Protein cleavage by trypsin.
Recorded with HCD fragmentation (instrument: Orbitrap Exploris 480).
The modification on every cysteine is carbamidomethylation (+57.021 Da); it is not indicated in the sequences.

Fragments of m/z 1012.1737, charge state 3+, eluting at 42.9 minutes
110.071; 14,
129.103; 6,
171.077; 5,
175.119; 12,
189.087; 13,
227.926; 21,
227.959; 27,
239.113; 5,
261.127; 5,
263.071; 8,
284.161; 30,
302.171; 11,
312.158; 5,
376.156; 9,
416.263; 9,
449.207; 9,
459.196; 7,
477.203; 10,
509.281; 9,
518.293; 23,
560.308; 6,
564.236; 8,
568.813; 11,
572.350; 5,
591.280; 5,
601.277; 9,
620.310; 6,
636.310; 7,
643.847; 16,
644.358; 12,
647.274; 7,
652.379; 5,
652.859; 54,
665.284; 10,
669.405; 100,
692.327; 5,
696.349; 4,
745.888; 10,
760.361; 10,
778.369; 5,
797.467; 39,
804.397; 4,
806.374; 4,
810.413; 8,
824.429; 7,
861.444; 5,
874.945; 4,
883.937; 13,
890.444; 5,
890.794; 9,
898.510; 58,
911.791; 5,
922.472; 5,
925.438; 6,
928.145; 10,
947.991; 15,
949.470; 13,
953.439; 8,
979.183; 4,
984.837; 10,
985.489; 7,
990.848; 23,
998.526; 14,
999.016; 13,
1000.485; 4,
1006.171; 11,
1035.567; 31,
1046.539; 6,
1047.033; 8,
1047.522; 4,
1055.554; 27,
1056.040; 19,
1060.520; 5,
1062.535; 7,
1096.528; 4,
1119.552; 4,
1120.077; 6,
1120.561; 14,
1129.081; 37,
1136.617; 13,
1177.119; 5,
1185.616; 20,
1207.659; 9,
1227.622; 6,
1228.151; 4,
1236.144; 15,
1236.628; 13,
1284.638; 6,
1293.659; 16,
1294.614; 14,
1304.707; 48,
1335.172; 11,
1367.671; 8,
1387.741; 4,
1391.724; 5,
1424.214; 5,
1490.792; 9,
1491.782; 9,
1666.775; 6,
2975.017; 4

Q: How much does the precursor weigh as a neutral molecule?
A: (m/z − 1.00728) × 3 = 3033.499 Da.

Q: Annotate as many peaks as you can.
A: 110.071 (immonium H) | 171.077 (b2-H2O) | 175.119 (y1) | 189.087 (b2) | 239.113 (TH internal) | 261.127 (LM(+15.99) internal) | 263.071 (M(+15.99)D internal) | 284.161 (b3-H2O) | 302.171 (b3) | 376.156 (LM(+15.99)D internal) | 416.263 (y3) | 449.207 (b4) | 477.203 (TLM(+15.99)D internal) | 509.281 (y9-H2O++) | 518.293 (y9++) | 560.308 (y10-NH3++) | 564.236 (b5) | 568.813 (y10++) | 572.350 (y5) | 636.310 (PATHTQ internal) | 643.847 (y12-H2O++) | 647.274 (b6-H2O) | 652.379 (y6-NH3) | 652.859 (y12++) | 665.284 (b6) | 669.405 (y6) | 745.888 (y14++) | 760.361 (b7-H2O) | 778.369 (b7) | 797.467 (y7) | 810.413 (y15++) | 861.444 (b8-CH4SO) | 874.945 (y16-H2O++) | 883.937 (y16++) | 898.510 (y8) | 925.438 (b8) | 947.991 (y17++) | 998.526 (y18++) | 1000.485 (b18++) | 1006.171 (p-H2O+++) | 1035.567 (y9) | 1046.539 (y19-H2O++) | 1047.033 (y19-NH3++) | 1055.554 (y19++) | 1120.077 (y20-H2O++) | 1120.561 (y20-NH3++) | 1129.081 (y20++) | 1136.617 (y10) | 1177.119 (y21-NH3++) | 1185.616 (y21++) | 1207.659 (y11) | 1227.622 (y22-NH3++) | 1236.144 (y22++) | 1284.638 (y23-H2O++) | 1293.659 (y23++) | 1304.707 (y12) | 1490.792 (y14)

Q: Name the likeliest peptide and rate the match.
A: STLM(+15.99)DTLFNTKFEGEPATHTQPGVQLR
Match confidence: confident
Could also be: none in contention

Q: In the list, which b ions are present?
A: b2, b3, b4, b5, b6, b7, b8 and b18.

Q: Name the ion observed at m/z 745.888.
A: The peak at m/z 745.888 is y14++: the last 14 residues (GEPATHTQPGVQLR), charge 2+.

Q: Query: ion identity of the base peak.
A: Peak m/z 669.405 -> y6: the last 6 residues (PGVQLR), charge 1+.

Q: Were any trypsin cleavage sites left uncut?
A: No cut occurred after K11, so the count is 1.